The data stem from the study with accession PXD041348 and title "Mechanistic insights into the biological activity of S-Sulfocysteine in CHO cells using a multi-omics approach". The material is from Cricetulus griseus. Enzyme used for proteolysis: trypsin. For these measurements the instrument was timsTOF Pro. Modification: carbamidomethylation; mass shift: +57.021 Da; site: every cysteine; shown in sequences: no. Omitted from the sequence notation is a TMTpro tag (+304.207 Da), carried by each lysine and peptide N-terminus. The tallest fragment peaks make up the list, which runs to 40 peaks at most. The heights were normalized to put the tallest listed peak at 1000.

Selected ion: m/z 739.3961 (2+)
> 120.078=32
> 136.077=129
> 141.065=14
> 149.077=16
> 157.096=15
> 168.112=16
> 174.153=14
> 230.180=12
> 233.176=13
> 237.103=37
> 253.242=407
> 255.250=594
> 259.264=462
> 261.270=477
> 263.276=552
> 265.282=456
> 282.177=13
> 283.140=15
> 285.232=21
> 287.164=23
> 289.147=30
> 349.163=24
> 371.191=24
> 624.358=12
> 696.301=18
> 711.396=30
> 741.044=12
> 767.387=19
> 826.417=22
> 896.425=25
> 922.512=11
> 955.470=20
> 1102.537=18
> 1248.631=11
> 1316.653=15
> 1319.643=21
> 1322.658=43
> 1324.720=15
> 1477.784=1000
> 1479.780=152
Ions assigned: 711.396 [y3] | 826.417 [y4] | 955.470 [y5] | 1102.537 [y6] | 767.387 [b4] | 896.425 [b5] | 624.358 [a3] | 1477.784 [precursor] | 120.078 [F immonium]
Interpretation: AFEDEMK
Confidence: 90%
Molecular formula: C53[13C]14H106N10[15N]4O20S
Theoretical neutral mass: 1476.7780 Da
Mass error: -0.2 ppm
Cleavages seen: 5 of 6
Neutral mass: 1476.778 Da